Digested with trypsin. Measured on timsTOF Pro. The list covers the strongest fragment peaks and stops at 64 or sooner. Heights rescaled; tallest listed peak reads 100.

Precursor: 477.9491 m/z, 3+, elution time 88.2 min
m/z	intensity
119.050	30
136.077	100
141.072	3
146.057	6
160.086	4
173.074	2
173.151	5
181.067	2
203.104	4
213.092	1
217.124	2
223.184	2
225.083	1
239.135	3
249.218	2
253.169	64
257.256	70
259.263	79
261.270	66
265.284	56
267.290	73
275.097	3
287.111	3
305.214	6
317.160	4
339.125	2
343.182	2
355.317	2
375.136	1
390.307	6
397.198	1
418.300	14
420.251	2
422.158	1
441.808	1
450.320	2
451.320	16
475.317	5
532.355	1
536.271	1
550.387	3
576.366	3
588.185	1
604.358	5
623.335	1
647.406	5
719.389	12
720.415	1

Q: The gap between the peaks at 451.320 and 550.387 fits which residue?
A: Delta = 99.067; match: valine (V) (residue mass 99.068).

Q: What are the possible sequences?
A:
* [+304.2071]-IGEDYVK[+304.2071], probability 0.98

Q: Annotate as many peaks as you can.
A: imm. Y (136.077), cleaved tag (305.214), a1 (390.307), b1 (418.300), y1 (451.320), b2 (475.317), y2 (550.387), a3 (576.366), b3 (604.358), b4 (719.389)

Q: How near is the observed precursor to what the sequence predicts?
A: Calculated m/z: 477.9495; error: -0.8 ppm.

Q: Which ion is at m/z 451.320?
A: At m/z 451.320: y1, corresponding to the last residue (K), charge 1+.